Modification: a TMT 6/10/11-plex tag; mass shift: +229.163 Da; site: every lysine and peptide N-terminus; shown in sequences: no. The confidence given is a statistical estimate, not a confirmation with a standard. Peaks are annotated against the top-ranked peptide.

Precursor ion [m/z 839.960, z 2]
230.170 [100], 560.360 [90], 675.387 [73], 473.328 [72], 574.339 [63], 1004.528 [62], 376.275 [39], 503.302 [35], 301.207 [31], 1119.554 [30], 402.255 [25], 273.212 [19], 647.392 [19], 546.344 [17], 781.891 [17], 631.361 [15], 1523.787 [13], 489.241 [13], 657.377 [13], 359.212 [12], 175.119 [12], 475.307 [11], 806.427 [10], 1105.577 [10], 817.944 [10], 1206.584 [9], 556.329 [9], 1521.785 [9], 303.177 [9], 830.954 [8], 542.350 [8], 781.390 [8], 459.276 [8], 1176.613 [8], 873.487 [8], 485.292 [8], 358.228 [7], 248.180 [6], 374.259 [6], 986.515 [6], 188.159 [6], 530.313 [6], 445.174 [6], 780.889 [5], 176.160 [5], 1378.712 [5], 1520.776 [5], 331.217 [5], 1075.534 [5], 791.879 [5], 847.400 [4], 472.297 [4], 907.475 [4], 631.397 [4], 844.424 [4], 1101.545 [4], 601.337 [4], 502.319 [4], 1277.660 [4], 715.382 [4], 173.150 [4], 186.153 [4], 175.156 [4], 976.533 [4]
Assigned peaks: y1 at 376.275 | y2 at 473.328 | y3 at 560.360 | y5 at 806.427 | y6 at 907.475 | y8 at 1105.577 | y9 at 1176.613 | y10 at 1277.660 | y11 at 1378.712 | b1 at 301.207 | b2 at 402.255 | b3 at 503.302 | b4 at 574.339 | b5 at 675.387 | b7 at 873.487 | b8 at 1004.528 | b9 at 1119.554 | b10 at 1206.584 | y3-H2O at 542.350 | b3-H2O at 485.292 | b4-H2O at 556.329 | b5-H2O at 657.377 | b8-H2O at 986.515 | b9-H2O at 1101.545 | a1 at 273.212 | a2 at 374.259 | a3 at 475.307 | a4 at 546.344 | a5 at 647.392 | a8 at 976.533 | prec-H2O++ at 830.954 | int(PTMD) at 445.174 | whole tag at 230.170
Best candidate: ATTATPTMDSPK, confident
Modified residues: only the fixed ones
Formula: C66[13C]8H125N15[15N]2O24S
Share of listed intensity explained: 79%
Bonds covered: 11 of 11
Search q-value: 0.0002
Observed mass: 1677.905 Da

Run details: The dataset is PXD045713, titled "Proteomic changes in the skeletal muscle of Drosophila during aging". The sample analysed here came from Drosophila melanogaster. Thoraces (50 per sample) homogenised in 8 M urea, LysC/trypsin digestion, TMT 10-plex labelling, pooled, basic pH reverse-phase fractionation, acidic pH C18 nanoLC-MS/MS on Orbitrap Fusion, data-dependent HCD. Sample conditions: run type: fraction series; strain: w1118; material: thorax (skeletal muscle), male; mixed conditions: age 1 week and 8 weeks; fraction: 14. Peptides were generated by digestion with trypsin. Note that the data were acquired on Orbitrap Fusion with HCD fragmentation.